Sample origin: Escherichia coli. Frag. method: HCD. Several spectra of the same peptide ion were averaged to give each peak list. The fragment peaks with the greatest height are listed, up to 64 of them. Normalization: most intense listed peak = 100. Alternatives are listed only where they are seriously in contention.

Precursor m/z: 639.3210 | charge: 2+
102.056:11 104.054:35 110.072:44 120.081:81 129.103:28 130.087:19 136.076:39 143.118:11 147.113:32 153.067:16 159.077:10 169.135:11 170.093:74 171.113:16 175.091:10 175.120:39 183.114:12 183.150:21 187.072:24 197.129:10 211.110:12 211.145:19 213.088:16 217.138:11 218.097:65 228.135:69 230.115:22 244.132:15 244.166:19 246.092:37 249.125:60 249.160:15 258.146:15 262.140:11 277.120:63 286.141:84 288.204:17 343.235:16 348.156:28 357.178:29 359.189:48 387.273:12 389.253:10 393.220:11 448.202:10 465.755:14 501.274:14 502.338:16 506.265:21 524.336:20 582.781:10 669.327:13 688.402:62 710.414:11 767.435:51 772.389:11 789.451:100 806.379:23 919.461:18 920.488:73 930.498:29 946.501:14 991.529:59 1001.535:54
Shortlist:
- LNMLHYFPDK (99%)
Cleavages seen: 8 of 9 | Source protein: 6-phosphogluconate phosphatase (yieH, P31467) | Position in protein: 122-131
Assigned peaks: immonium M = 104.054, immonium H = 110.072, immonium F = 120.081, y1-18 = 129.103, y1-17 = 130.087, immonium Y = 136.076, y1 = 147.113, b2-17 = 211.110, b2 = 228.135, y2-18 = 244.132, y2 = 262.140, int(HYF) = 448.202, y4 = 506.265, y9(2+) = 582.781, y5 = 669.327, b6 = 772.389, y6 = 806.379, b7 = 919.461
Further peaks fit a co-eluting peptide: FEAYGWHVIR, charge 2, m/z 639.32; its peaks: y1 = 175.120, b2 = 277.120, y2 = 288.204, b3 = 348.156, y3 = 387.273, y4 = 524.336, y5 = 710.414, y6 = 767.435, y7 = 930.498, y8 = 1001.535